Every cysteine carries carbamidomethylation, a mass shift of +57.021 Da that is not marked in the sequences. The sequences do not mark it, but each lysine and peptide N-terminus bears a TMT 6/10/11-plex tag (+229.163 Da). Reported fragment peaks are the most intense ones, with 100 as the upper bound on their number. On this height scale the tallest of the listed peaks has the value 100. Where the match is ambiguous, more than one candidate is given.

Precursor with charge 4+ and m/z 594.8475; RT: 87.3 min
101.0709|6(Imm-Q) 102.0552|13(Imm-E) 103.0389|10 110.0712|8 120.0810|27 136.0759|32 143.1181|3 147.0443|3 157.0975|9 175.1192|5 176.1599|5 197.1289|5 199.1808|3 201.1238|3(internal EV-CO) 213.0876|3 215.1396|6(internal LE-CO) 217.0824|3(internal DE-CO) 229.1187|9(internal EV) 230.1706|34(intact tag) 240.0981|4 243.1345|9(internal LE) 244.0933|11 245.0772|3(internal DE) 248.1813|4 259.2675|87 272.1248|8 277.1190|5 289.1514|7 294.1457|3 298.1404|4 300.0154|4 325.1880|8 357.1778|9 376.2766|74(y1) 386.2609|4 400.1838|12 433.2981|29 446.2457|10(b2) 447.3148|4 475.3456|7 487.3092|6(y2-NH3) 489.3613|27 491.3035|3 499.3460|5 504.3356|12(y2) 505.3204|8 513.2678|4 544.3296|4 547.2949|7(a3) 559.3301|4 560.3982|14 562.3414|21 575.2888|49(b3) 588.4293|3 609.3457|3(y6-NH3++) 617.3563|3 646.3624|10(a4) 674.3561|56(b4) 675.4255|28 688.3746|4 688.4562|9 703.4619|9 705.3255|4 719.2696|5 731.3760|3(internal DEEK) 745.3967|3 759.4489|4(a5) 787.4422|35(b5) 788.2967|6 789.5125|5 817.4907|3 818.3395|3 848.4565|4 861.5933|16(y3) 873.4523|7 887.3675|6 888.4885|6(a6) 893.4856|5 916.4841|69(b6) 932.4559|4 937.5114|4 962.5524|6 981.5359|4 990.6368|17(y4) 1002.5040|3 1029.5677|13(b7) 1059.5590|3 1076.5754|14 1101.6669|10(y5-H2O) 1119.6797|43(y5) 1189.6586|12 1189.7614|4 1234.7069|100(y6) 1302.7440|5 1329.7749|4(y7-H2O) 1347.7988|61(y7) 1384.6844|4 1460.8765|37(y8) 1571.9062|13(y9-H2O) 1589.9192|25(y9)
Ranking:
#1 TDEVLEIIDEEKQK - 0.90
Modifications: only the fixed ones
Elemental formula: C96[13C]12H181N20[15N]3O35
Error: +8.6 ppm
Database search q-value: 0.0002
Protein match: Putative acetyltransferase YjbC (yjbC, O31601)
Protein positions: 172-185
Observed mass: 2375.361 Da
Order not shown by the fragments: T1-D2

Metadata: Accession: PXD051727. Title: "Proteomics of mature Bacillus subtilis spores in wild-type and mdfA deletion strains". Sample organism: Bacillus subtilis PY79. Sample details: strain: PY79; material: mature spores; extract: high pH reversed-phase peptide fraction; fraction: 2. Proteins were subjected to digestion with trypsin. Instrument of acquisition: Orbitrap Fusion.